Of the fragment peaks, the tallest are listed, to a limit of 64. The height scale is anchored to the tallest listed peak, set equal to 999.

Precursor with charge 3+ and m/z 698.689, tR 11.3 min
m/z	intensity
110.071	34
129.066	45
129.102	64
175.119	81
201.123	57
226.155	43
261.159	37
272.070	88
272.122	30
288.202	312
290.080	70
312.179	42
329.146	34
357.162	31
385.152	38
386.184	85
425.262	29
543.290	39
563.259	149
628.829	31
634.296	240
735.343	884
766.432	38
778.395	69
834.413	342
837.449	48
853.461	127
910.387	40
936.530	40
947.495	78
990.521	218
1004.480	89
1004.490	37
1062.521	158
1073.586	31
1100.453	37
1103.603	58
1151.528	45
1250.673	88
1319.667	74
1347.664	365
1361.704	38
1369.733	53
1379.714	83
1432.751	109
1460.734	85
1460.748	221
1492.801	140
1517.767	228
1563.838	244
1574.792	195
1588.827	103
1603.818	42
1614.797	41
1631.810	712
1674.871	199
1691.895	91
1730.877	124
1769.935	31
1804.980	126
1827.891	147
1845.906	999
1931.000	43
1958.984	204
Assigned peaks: 175.119 -> y(1) +R | 312.179 -> y(2) +H | 425.262 -> y(3) +I | 766.432 -> y(6) +NQV | 853.461 -> y(7) +S | 990.521 -> y(8) +H | 1103.603 -> y(9) +L | 1250.673 -> y(10) +F | 1379.714 -> y(11) +E | 1492.801 -> y(12) +L | 1563.838 -> y(13) +A | 1691.895 -> y(14) +Q | 1804.980 -> y(15) +L | 290.080 -> b(2) +EC[Carbamidomethyl] | 1361.704 -> y(11)-H2O | 1674.871 -> y(14)-NH3 | 837.449 -> y(14)-H2O++ | 272.070 -> b(2)-H2O | 385.152 -> b(3)-H2O | 110.071 -> imm H
Best candidate: EC[Carbamidomethyl]LQALEFLHSNQVIHR (prob. 99%)
Monoisotopic mass: 2093.0476 Da; Intensity explained: 22%; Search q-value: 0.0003; Order not shown by the fragments: E1-C2, N12-V14

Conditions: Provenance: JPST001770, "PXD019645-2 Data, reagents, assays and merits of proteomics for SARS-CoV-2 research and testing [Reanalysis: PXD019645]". Protein digestion was performed with trypsin. Data acquired on Orbitrap Fusion Lumos.